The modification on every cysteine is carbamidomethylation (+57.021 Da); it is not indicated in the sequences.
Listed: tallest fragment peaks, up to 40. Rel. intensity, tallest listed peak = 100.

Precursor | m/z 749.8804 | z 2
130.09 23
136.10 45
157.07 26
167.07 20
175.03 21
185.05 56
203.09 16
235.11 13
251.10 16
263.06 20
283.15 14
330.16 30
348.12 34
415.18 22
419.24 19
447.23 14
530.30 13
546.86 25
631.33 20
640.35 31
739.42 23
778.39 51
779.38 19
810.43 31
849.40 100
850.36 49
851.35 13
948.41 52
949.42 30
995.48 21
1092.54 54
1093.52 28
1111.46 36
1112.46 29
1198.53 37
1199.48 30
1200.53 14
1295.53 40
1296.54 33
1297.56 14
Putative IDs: {"FDGSPGQAVGEVVAR(+10)": "99%"}
Mods: a heavy SILAC label on R15 | Formula: C58[13C]6H101N15[15N]4O22 | Monoisotopic mass: 1497.7451 Da | Matched intensity: 27% | Source protein: Signal-induced proliferation-associated protein 1 (SIPA1, Q96FS4) | Neutral mass: 1497.746 Da
Peak assignments:
167.07 → y1-H2O
185.05 → y1
235.11 → a2
263.06 → b2
546.86 → y11^2
640.35 → y6
739.42 → y7
810.43 → y8
995.48 → y10
1092.54 → y11
1093.52 → y11 13C

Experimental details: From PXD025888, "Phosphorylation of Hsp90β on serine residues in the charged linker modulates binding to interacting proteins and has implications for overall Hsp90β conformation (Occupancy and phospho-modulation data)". Material from Homo sapiens was analysed. Instrument: Orbitrap Fusion. Fragment masses are of low resolution, good to about 0.5 m/z.